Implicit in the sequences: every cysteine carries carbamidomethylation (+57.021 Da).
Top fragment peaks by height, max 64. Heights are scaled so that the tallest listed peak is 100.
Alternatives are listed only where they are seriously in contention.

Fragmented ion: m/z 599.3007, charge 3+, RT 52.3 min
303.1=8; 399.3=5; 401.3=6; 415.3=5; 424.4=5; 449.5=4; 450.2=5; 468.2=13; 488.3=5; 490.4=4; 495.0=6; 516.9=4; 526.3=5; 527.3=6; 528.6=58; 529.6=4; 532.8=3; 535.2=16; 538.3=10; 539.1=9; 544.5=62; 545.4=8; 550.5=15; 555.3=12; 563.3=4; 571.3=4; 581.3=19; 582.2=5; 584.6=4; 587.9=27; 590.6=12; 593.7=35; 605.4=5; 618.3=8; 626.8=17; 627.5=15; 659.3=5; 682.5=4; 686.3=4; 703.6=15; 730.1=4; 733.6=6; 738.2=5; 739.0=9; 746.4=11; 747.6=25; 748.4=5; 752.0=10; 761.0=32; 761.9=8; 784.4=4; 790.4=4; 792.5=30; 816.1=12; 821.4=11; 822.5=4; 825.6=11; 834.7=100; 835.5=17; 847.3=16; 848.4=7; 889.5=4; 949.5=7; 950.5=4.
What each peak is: 303.1 = y2+ +HF | 659.3 = y5+ +DQI | 746.4 = y6+ +S | 847.3 = y7+ +T | 424.4 = y7++ | 488.3 = y8++ +K | 703.6 = y12++ | 761.0 = y13++ +D | 834.7 = y14++ +F | 605.4 = b5+ | 821.4 = b7+ +SE | 949.5 = b8+ +K | 626.8 = b11++ +TSD | 747.6 = b13++ +QI | 816.1 = b14++ +H | 752.0 = y13-H2O++ | 825.6 = y14-H2O++ | 544.5 = y4+ or b14+++ | 593.7 = precursor-H2O+++ | 822.5 = b7+ M+1 | 848.4 = y7+ M+1 | 950.5 = b8+ M+1
Sequence: KFDTISEKTSDQIHF, near certain, 99%
Monoisotopic mass: 1794.8788 Da | Precursor mass error: +0.8 ppm | Intensity explained: 51% | Cleavages seen: 11 of 14

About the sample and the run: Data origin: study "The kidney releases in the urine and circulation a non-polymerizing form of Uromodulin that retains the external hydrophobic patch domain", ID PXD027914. Organism(s): Homo sapiens. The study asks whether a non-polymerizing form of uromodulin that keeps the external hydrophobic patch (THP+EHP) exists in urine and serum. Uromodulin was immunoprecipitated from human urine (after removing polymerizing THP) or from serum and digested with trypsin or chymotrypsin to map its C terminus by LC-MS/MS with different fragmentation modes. Recorded for this sample: method: Orbitrap Fusion Lumos, chymotrypsin digest, CID. The proteins had been digested by chymotrypsin. The fragments were produced by CID. Low-resolution MS/MS; allow 0.5 m/z on fragment masses.